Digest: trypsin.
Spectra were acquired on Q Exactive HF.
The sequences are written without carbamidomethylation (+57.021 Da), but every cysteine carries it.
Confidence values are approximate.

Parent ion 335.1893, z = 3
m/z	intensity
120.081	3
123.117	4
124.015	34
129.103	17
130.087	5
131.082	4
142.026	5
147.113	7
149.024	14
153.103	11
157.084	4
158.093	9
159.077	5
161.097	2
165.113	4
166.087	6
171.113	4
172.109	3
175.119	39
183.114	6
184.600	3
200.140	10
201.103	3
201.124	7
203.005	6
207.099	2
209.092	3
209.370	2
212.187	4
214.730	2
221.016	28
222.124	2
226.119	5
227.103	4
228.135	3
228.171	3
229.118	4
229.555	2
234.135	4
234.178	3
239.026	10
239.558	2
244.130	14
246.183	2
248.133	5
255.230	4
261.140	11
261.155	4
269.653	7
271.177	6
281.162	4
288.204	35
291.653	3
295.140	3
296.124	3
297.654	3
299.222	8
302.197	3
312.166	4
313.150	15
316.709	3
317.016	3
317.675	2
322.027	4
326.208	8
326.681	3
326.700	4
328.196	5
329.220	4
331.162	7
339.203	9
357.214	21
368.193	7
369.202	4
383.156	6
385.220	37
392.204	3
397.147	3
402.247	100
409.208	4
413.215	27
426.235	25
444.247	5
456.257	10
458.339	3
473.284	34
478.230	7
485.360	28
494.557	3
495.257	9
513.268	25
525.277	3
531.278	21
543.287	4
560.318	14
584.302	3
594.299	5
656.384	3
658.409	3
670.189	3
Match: KDISSANLR [99%]
Modified residues: none | Matched intensity: 51% | Backbone bonds with an ion: 7 of 8 | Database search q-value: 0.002 | Order not shown by the fragments: K1-D2
Peak labels: 175.119 = y(1), 288.204 = y(2), 402.247 = y(3), 473.284 = y(4), 560.318 = y(5), 244.130 = b(2), 357.214 = b(3), 444.247 = b(4), 531.278 = b(5), 158.093 = y(1)-NH3, 271.177 = y(2)-NH3, 385.220 = y(3)-NH3, 456.257 = y(4)-NH3, 543.287 = y(5)-NH3, 226.119 = b(2)-H2O, 227.103 = b(2)-NH3, 339.203 = b(3)-H2O, 426.235 = b(4)-H2O, 513.268 = b(5)-H2O, 584.302 = b(6)-H2O, 329.220 = a(3), 131.082 = internal-SA-CO, 159.077 = internal-SA, 183.114 = internal-IS-H2O, 200.140 = internal-NL-CO, 201.124 = internal-IS, 228.135 = internal-NL, 229.118 = internal-DI